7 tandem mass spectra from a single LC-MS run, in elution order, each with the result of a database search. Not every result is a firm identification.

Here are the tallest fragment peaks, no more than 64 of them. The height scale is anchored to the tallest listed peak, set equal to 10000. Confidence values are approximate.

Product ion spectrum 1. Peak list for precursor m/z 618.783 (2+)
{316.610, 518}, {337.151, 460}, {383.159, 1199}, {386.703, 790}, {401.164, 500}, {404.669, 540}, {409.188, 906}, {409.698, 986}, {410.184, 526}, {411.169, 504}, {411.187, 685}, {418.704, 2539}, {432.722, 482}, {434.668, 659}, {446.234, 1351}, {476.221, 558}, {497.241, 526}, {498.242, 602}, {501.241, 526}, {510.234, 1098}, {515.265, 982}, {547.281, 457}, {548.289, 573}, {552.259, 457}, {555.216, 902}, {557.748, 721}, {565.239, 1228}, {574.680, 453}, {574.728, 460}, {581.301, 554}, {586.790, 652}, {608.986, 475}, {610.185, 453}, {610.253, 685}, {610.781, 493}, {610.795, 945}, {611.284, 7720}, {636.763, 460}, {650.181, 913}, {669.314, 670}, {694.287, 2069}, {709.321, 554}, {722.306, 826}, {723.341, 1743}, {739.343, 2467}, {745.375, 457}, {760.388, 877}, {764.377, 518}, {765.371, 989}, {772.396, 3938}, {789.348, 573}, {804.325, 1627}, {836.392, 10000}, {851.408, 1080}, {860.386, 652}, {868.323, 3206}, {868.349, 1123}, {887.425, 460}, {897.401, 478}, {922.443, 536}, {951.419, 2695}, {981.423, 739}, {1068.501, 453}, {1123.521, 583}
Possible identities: {"EGVDPQTTSM[Oxidation]R": "99%"}
Source protein: Rab GDP dissociation inhibitor alpha (GDI1, P31150) | Species: Homo sapiens
Interpreted peaks:
{316.610, 518} = ?, {337.151, 460} = ?, {383.159, 1199} = b(4)-H2O, {386.703, 790} = y(7)-CH4SO^2+, {401.164, 500} = b(4), {404.669, 540} = ?, {409.188, 906} = y(3), {409.698, 986} = y(7)-H2O^2+, {410.184, 526} = y(7)-NH3^2+, {411.169, 504} = ?, {411.187, 685} = ?, {418.704, 2539} = y(7)^2+, {432.722, 482} = ?, {434.668, 659} = ?, {446.234, 1351} = y(4)-CH4SO, {476.221, 558} = y(8)^2+, {497.241, 526} = ?, {498.242, 602} = ?, {501.241, 526} = ?, {510.234, 1098} = y(4), {515.265, 982} = ?, {547.281, 457} = y(5)-CH4SO, {548.289, 573} = ?, {552.259, 457} = ?, {555.216, 902} = ?, {557.748, 721} = ?, {565.239, 1228} = ?, {574.680, 453} = ?, {574.728, 460} = ?, {581.301, 554} = ?, {586.790, 652} = ?, {608.986, 475} = ?, {610.185, 453} = ?, {610.253, 685} = ?, {610.781, 493} = ?, {610.795, 945} = ?, {611.284, 7720} = y(5), {636.763, 460} = ?, {650.181, 913} = ?, {669.314, 670} = ?, {694.287, 2069} = ?, {709.321, 554} = b(7)-H2O, {722.306, 826} = y(6)-NH3, {723.341, 1743} = ?, {739.343, 2467} = y(6), {745.375, 457} = ?, {760.388, 877} = ?, {764.377, 518} = ?, {765.371, 989} = ?, {772.396, 3938} = y(7)-CH4SO, {789.348, 573} = ?, {804.325, 1627} = ?, {836.392, 10000} = y(7), {851.408, 1080} = ?, {860.386, 652} = ?, {868.323, 3206} = ?, {868.349, 1123} = ?, {887.425, 460} = y(8)-CH4SO, {897.401, 478} = b(9)-H2O, {922.443, 536} = ?, {951.419, 2695} = y(8), {981.423, 739} = ?, {1068.501, 453} = ?, {1123.521, 583} = ?

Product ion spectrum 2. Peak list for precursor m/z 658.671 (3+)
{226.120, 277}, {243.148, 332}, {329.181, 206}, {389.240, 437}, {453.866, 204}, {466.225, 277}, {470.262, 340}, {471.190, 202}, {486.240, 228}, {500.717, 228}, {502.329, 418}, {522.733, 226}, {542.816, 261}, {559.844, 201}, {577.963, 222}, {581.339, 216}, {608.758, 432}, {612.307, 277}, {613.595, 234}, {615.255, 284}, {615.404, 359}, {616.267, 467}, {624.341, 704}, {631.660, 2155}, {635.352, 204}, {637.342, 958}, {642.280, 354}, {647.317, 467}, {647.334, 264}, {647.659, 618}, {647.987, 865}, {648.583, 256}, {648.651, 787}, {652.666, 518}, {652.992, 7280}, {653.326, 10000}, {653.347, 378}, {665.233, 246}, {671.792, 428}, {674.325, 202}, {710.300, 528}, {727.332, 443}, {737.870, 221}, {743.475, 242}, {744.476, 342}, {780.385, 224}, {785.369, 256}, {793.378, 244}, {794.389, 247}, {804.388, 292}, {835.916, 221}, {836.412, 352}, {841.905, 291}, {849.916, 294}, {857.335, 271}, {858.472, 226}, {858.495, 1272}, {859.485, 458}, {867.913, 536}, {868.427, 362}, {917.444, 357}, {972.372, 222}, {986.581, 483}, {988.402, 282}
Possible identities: {"[Formyl]-KVENEDMNKDQILLEK": "30%", "other": "70%"}
Interpreted peaks:
{226.120, 277} = ?, {243.148, 332} = y(4)-NH3^2+, {329.181, 206} = ?, {389.240, 437} = y(3), {453.866, 204} = ?, {466.225, 277} = ?, {470.262, 340} = DQIL internal, {471.190, 202} = ?, {486.240, 228} = ?, {500.717, 228} = ?, {502.329, 418} = y(4), {522.733, 226} = ?, {542.816, 261} = ?, {559.844, 201} = ?, {577.963, 222} = ?, {581.339, 216} = ?, {608.758, 432} = ?, {612.307, 277} = ?, {613.595, 234} = ?, {615.255, 284} = ?, {615.404, 359} = y(5), {616.267, 467} = b(10)^2+, {624.341, 704} = ?, {631.660, 2155} = ?, {635.352, 204} = ?, {637.342, 958} = ?, {642.280, 354} = ?, {647.317, 467} = ?, {647.334, 264} = ?, {647.659, 618} = ?, {647.987, 865} = ?, {648.583, 256} = ?, {648.651, 787} = ?, {652.666, 518} = precursor-H2O^3+, {652.992, 7280} = precursor-NH3^3+, {653.326, 10000} = precursor-NH3^3+ M+1, {653.347, 378} = ?, {665.233, 246} = ?, {671.792, 428} = b(11)-NH3^2+, {674.325, 202} = ?, {710.300, 528} = ?, {727.332, 443} = ?, {737.870, 221} = ?, {743.475, 242} = y(6), {744.476, 342} = ?, {780.385, 224} = ?, {785.369, 256} = ?, {793.378, 244} = b(13)^2+, {794.389, 247} = ?, {804.388, 292} = ?, {835.916, 221} = ?, {836.412, 352} = ?, {841.905, 291} = ?, {849.916, 294} = b(14)^2+, {857.335, 271} = b(7)-NH3, {858.472, 226} = ?, {858.495, 1272} = y(7), {859.485, 458} = ?, {867.913, 536} = ?, {868.427, 362} = ?, {917.444, 357} = ?, {972.372, 222} = ?, {986.581, 483} = y(8), {988.402, 282} = b(8)

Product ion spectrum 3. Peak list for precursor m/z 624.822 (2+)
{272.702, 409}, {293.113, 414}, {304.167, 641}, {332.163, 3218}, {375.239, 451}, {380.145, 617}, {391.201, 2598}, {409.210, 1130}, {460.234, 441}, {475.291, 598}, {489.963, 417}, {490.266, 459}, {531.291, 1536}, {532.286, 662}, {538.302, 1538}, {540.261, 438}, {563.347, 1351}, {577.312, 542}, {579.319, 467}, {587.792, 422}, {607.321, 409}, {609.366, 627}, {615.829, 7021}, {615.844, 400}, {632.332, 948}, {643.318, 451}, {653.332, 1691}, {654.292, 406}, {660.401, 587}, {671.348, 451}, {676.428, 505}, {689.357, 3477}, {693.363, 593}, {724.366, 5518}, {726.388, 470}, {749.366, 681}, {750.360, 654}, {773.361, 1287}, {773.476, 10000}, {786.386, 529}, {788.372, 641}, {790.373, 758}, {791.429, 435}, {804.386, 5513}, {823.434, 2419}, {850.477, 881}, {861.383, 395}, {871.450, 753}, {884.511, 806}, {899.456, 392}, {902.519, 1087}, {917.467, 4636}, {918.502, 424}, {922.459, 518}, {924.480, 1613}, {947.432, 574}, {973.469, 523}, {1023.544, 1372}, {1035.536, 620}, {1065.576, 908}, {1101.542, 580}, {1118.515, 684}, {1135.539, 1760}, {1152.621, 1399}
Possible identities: {"FPSIDM[Oxidation]GPQLK": "90%", "FPSIDMGP[Oxidation]QLK": "10%"}
Localization is not certain.
Source protein: Receptor-type tyrosine-protein phosphatase F (PTPRF, P10586) | Species: Homo sapiens
Interpreted peaks for the first candidate:
{272.702, 409} = ?, {293.113, 414} = ?, {304.167, 641} = a(3), {332.163, 3218} = b(3), {375.239, 451} = ?, {380.145, 617} = ?, {391.201, 2598} = ?, {409.210, 1130} = ?, {460.234, 441} = ?, {475.291, 598} = ?, {489.963, 417} = ?, {490.266, 459} = ?, {531.291, 1536} = ?, {532.286, 662} = ?, {538.302, 1538} = ?, {540.261, 438} = ?, {563.347, 1351} = ?, {577.312, 542} = ?, {579.319, 467} = ?, {587.792, 422} = ?, {607.321, 409} = ?, {609.366, 627} = ?, {615.829, 7021} = ?, {615.844, 400} = ?, {632.332, 948} = ?, {643.318, 451} = ?, {653.332, 1691} = ?, {654.292, 406} = ?, {660.401, 587} = ?, {671.348, 451} = ?, {676.428, 505} = ?, {689.357, 3477} = y(6), {693.363, 593} = ?, {724.366, 5518} = ?, {726.388, 470} = ?, {749.366, 681} = ?, {750.360, 654} = ?, {773.361, 1287} = ?, {773.476, 10000} = ?, {786.386, 529} = y(7)-H2O, {788.372, 641} = ?, {790.373, 758} = ?, {791.429, 435} = ?, {804.386, 5513} = y(7), {823.434, 2419} = ?, {850.477, 881} = ?, {861.383, 395} = b(8), {871.450, 753} = ?, {884.511, 806} = ?, {899.456, 392} = y(8)-H2O, {902.519, 1087} = ?, {917.467, 4636} = y(8), {918.502, 424} = ?, {922.459, 518} = ?, {924.480, 1613} = ?, {947.432, 574} = ?, {973.469, 523} = ?, {1023.544, 1372} = ?, {1035.536, 620} = ?, {1065.576, 908} = ?, {1101.542, 580} = y(10), {1118.515, 684} = ?, {1135.539, 1760} = ?, {1152.621, 1399} = ?

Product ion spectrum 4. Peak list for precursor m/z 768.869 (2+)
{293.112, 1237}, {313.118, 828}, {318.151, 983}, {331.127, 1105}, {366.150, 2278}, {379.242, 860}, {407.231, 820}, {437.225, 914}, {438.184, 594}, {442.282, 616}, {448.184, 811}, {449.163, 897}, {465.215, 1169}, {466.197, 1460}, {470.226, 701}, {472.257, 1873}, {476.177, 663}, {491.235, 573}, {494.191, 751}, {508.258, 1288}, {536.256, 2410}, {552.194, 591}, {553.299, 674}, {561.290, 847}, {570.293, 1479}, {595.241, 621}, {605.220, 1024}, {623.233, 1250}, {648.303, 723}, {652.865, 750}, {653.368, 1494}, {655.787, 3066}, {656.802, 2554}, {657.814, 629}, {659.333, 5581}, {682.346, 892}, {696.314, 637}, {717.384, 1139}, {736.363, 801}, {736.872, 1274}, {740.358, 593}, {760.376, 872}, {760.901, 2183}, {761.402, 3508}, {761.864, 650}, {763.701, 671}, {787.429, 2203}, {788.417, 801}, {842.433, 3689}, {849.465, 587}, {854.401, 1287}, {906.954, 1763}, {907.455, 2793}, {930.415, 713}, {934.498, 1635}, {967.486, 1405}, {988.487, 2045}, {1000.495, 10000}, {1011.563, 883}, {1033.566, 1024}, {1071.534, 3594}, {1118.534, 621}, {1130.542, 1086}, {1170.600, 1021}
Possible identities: {"FAM[Oxidation]VAPDVQIEDGK picked at isotope +1": "35%", "other": "65%"}
Interpreted peaks:
{293.112, 1237} = ?, {313.118, 828} = ?, {318.151, 983} = AM[Oxidation]V internal, {331.127, 1105} = ?, {366.150, 2278} = b(3), {379.242, 860} = ?, {407.231, 820} = ?, {437.225, 914} = a(4), {438.184, 594} = ?, {442.282, 616} = ?, {448.184, 811} = ?, {449.163, 897} = ?, {465.215, 1169} = b(4), {466.197, 1460} = ?, {470.226, 701} = ?, {472.257, 1873} = b(5)-CH4SO, {476.177, 663} = ?, {491.235, 573} = ?, {494.191, 751} = ?, {508.258, 1288} = a(5), {536.256, 2410} = b(5), {552.194, 591} = ?, {553.299, 674} = PDVQI internal, {561.290, 847} = y(5), {570.293, 1479} = ?, {595.241, 621} = ?, {605.220, 1024} = ?, {623.233, 1250} = ?, {648.303, 723} = ?, {652.865, 750} = ?, {653.368, 1494} = ?, {655.787, 3066} = ?, {656.802, 2554} = ?, {657.814, 629} = ?, {659.333, 5581} = y(12)^2+, {682.346, 892} = PDVQIE internal, {696.314, 637} = ?, {717.384, 1139} = ?, {736.363, 801} = ?, {736.872, 1274} = ?, {740.358, 593} = ?, {760.376, 872} = ?, {760.901, 2183} = ?, {761.402, 3508} = ?, {761.864, 650} = ?, {763.701, 671} = ?, {787.429, 2203} = ?, {788.417, 801} = y(7), {842.433, 3689} = ?, {849.465, 587} = ?, {854.401, 1287} = ?, {906.954, 1763} = ?, {907.455, 2793} = ?, {930.415, 713} = ?, {934.498, 1635} = ?, {967.486, 1405} = ?, {988.487, 2045} = ?, {1000.495, 10000} = y(9), {1011.563, 883} = ?, {1033.566, 1024} = ?, {1071.534, 3594} = y(10), {1118.534, 621} = ?, {1130.542, 1086} = ?, {1170.600, 1021} = y(11)

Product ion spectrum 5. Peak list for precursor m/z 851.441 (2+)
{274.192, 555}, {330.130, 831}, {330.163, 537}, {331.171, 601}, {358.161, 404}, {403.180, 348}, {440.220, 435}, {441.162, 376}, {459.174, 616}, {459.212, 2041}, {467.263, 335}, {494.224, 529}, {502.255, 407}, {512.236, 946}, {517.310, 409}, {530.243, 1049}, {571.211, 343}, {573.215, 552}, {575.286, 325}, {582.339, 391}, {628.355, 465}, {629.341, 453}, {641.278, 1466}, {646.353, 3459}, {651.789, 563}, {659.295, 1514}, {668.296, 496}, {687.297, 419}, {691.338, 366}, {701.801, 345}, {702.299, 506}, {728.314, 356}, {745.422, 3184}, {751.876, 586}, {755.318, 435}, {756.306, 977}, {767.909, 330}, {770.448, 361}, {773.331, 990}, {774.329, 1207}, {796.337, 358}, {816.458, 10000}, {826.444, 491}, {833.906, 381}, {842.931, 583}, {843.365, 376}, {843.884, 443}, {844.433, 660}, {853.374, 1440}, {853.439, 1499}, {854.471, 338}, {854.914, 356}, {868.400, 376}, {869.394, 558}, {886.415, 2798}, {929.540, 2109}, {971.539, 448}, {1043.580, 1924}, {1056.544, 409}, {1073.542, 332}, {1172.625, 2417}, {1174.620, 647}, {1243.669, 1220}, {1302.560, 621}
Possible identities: {"TVEEAENIAVT[Formyl]SGVVR": "85%", "TVEEAENIAVTS[Formyl]GVVR": "5%"}
Localization is not certain.
Source protein: Gamma-synuclein (SNCG, O76070) | Species: Homo sapiens
Interpreted peaks for the first candidate:
{274.192, 555} = y(2), {330.130, 831} = EEA internal, {330.163, 537} = b(3), {331.171, 601} = ?, {358.161, 404} = VEE internal, {403.180, 348} = ?, {440.220, 435} = ?, {441.162, 376} = ?, {459.174, 616} = EEAE internal, {459.212, 2041} = b(4), {467.263, 335} = ?, {494.224, 529} = ?, {502.255, 407} = ?, {512.236, 946} = b(5)-H2O, {517.310, 409} = y(5), {530.243, 1049} = b(5), {571.211, 343} = ?, {573.215, 552} = ?, {575.286, 325} = ?, {582.339, 391} = ?, {628.355, 465} = ?, {629.341, 453} = ?, {641.278, 1466} = b(6)-H2O, {646.353, 3459} = y(6), {651.789, 563} = ?, {659.295, 1514} = b(6), {668.296, 496} = ?, {687.297, 419} = ?, {691.338, 366} = ?, {701.801, 345} = ?, {702.299, 506} = ?, {728.314, 356} = ?, {745.422, 3184} = y(7), {751.876, 586} = ?, {755.318, 435} = b(7)-H2O, {756.306, 977} = b(7)-NH3, {767.909, 330} = ?, {770.448, 361} = ?, {773.331, 990} = b(7), {774.329, 1207} = ?, {796.337, 358} = ?, {816.458, 10000} = y(8), {826.444, 491} = ?, {833.906, 381} = ?, {842.931, 583} = precursor-NH3^2+, {843.365, 376} = ?, {843.884, 443} = ?, {844.433, 660} = ?, {853.374, 1440} = ?, {853.439, 1499} = ?, {854.471, 338} = ?, {854.914, 356} = ?, {868.400, 376} = b(8)-H2O, {869.394, 558} = b(8)-NH3, {886.415, 2798} = b(8), {929.540, 2109} = y(9), {971.539, 448} = ?, {1043.580, 1924} = y(10), {1056.544, 409} = ?, {1073.542, 332} = ?, {1172.625, 2417} = y(11), {1174.620, 647} = ?, {1243.669, 1220} = y(12), {1302.560, 621} = ?

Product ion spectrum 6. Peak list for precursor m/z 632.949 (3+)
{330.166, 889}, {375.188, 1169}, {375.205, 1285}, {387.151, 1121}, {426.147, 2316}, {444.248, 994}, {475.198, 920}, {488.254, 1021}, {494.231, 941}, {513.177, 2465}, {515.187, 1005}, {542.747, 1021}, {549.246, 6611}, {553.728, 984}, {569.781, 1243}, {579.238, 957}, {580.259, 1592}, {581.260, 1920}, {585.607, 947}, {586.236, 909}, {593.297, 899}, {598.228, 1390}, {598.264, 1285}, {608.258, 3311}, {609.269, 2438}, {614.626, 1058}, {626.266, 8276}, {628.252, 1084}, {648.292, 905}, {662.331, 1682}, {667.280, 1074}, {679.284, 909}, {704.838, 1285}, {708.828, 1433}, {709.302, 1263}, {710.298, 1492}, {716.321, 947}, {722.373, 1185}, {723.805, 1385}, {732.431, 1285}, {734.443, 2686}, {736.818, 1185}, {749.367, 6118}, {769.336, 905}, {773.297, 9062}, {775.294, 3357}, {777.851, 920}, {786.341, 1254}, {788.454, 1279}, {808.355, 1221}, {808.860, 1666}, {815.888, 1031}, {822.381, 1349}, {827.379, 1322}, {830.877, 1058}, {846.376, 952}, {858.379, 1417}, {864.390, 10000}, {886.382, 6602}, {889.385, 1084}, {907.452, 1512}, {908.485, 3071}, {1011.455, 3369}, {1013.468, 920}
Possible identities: {"[Formyl]-MHESLM[Oxidation]LFDSIC[Propionamide]NNK": "90%"}
Source protein: Guanine nucleotide-binding protein G(o) subunit alpha (GNAO1, P09471) | Species: Homo sapiens
Interpreted peaks:
{330.166, 889} = ESL internal, {375.188, 1169} = y(6)^2+, {375.205, 1285} = y(3), {387.151, 1121} = b(6)^2+, {426.147, 2316} = b(3), {444.248, 994} = ?, {475.198, 920} = ?, {488.254, 1021} = ?, {494.231, 941} = ?, {513.177, 2465} = b(4), {515.187, 1005} = ?, {542.747, 1021} = ?, {549.246, 6611} = y(4), {553.728, 984} = ?, {569.781, 1243} = ?, {579.238, 957} = ?, {580.259, 1592} = ?, {581.260, 1920} = ?, {585.607, 947} = ?, {586.236, 909} = ?, {593.297, 899} = ?, {598.228, 1390} = ?, {598.264, 1285} = a(5), {608.258, 3311} = b(5)-H2O, {609.269, 2438} = ?, {614.626, 1058} = ?, {626.266, 8276} = b(5), {628.252, 1084} = ?, {648.292, 905} = ?, {662.331, 1682} = y(5), {667.280, 1074} = ?, {679.284, 909} = ?, {704.838, 1285} = ?, {708.828, 1433} = ?, {709.302, 1263} = b(6)-CH4SO, {710.298, 1492} = ?, {716.321, 947} = ?, {722.373, 1185} = ?, {723.805, 1385} = ?, {732.431, 1285} = ?, {734.443, 2686} = ?, {736.818, 1185} = ?, {749.367, 6118} = y(6), {769.336, 905} = ?, {773.297, 9062} = b(6), {775.294, 3357} = ?, {777.851, 920} = ?, {786.341, 1254} = ?, {788.454, 1279} = ?, {808.355, 1221} = ?, {808.860, 1666} = ?, {815.888, 1031} = ?, {822.381, 1349} = b(7)-CH4SO, {827.379, 1322} = ?, {830.877, 1058} = ?, {846.376, 952} = y(7)-H2O, {858.379, 1417} = ?, {864.390, 10000} = y(7), {886.382, 6602} = b(7), {889.385, 1084} = ?, {907.452, 1512} = ?, {908.485, 3071} = ?, {1011.455, 3369} = y(8), {1013.468, 920} = ?

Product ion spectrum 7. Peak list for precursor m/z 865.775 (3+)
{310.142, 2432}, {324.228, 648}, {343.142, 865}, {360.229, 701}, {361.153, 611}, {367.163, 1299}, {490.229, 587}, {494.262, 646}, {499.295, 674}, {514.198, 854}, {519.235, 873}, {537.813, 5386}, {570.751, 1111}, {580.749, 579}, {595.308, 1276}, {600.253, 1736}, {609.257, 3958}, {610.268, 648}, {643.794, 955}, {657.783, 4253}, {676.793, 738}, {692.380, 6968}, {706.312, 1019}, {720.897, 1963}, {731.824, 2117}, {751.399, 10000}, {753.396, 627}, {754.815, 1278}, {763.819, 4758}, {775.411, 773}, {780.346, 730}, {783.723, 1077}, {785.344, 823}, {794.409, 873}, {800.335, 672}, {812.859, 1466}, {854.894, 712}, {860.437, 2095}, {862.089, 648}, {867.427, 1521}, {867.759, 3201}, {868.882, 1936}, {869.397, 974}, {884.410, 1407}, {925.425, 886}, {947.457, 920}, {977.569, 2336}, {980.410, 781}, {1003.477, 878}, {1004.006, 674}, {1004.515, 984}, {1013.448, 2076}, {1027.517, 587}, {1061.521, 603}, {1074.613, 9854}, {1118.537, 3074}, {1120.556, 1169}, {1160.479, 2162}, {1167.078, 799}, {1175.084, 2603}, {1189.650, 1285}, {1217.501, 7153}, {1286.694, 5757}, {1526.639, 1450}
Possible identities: {"VFLNN[Deamidated]LC[Propionamide]PRPEIDNIFSEFGAK": "80%", "VFLN[Deamidated]NLC[Propionamide]PRPEIDNIFSEFGAK": "5%", "other": "15%"}
Localization is not certain.
Source protein: 1-phosphatidylinositol 4,5-bisphosphate phosphodiesterase beta-1 (PLCB1, Q9NQ66) | Species: Homo sapiens
Interpreted peaks for the first candidate:
{310.142, 2432} = ?, {324.228, 648} = ?, {343.142, 865} = ?, {360.229, 701} = b(3), {361.153, 611} = ?, {367.163, 1299} = ?, {490.229, 587} = ?, {494.262, 646} = ?, {499.295, 674} = ?, {514.198, 854} = ?, {519.235, 873} = ?, {537.813, 5386} = ?, {570.751, 1111} = ?, {580.749, 579} = ?, {595.308, 1276} = ?, {600.253, 1736} = ?, {609.257, 3958} = ?, {610.268, 648} = ?, {643.794, 955} = ?, {657.783, 4253} = ?, {676.793, 738} = ?, {692.380, 6968} = ?, {706.312, 1019} = ?, {720.897, 1963} = ?, {731.824, 2117} = ?, {751.399, 10000} = ?, {753.396, 627} = ?, {754.815, 1278} = ?, {763.819, 4758} = ?, {775.411, 773} = ?, {780.346, 730} = ?, {783.723, 1077} = y(20)^3+, {785.344, 823} = ?, {794.409, 873} = ?, {800.335, 672} = ?, {812.859, 1466} = ?, {854.894, 712} = ?, {860.437, 2095} = y(15)^2+, {862.089, 648} = ?, {867.427, 1521} = ?, {867.759, 3201} = ?, {868.882, 1936} = ?, {869.397, 974} = ?, {884.410, 1407} = ?, {925.425, 886} = ?, {947.457, 920} = y(16)^2+, {977.569, 2336} = ?, {980.410, 781} = ?, {1003.477, 878} = ?, {1004.006, 674} = y(17)^2+, {1004.515, 984} = y(17)^2+ M+1, {1013.448, 2076} = ?, {1027.517, 587} = ?, {1061.521, 603} = y(18)^2+, {1074.613, 9854} = ?, {1118.537, 3074} = y(19)^2+, {1120.556, 1169} = ?, {1160.479, 2162} = ?, {1167.078, 799} = ?, {1175.084, 2603} = y(20)^2+, {1189.650, 1285} = ?, {1217.501, 7153} = ?, {1286.694, 5757} = ?, {1526.639, 1450} = ?

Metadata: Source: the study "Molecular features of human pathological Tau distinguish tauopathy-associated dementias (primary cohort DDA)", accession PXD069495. The origin of the sample is Homo sapiens. Pathological Tau was isolated from post-mortem brains of people with different tauopathies (Alzheimer disease, familial AD, chronic traumatic encephalopathy, corticobasal degeneration, Pick's disease, progressive supranuclear palsy, dementia with Lewy bodies) and healthy controls to map disease-specific post-translational modifications. This subset holds data-dependent acquisition runs of sarkosyl-insoluble Tau fractions from Alzheimer disease and chronic traumatic encephalopathy cases. Conditions of this sample: material: cerebral cortex; clinical group: chronic traumatic encephalopathy; extract: sarkosyl-insoluble fraction. Digested with trypsin. Data acquired on timsTOF Pro.